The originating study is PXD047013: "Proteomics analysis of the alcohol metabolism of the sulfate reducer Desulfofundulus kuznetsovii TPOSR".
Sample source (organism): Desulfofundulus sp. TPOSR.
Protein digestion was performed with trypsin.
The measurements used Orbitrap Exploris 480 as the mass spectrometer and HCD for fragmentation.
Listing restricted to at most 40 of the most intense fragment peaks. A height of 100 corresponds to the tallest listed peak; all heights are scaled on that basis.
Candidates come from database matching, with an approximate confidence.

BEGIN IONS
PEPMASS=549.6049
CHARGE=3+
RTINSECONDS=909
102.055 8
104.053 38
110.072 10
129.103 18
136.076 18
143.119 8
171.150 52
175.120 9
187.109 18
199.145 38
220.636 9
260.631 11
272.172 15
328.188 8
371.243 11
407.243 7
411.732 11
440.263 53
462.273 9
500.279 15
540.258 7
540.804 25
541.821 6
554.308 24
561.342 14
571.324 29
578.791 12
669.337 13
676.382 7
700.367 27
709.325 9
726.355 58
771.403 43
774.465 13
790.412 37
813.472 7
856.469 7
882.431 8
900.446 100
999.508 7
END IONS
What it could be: {"KYVAVDGGMGDNPRPA": "near certain"}
Mass error: +2.8 ppm | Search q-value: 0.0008 | Termini: one end was not made by the enzyme
Fragment ions:
  726.355 y(7)
  440.263 y(4)
  104.053 imm. M
  790.412 b(8)
  554.308 y(5)
  187.109 y(2)
  136.076 imm. Y
  272.172 b(5)-H2O++
  561.342 b(5)
  669.337 y(6)
  709.325 y(7)-NH3
  462.273 b(4)
  220.636 y(4)++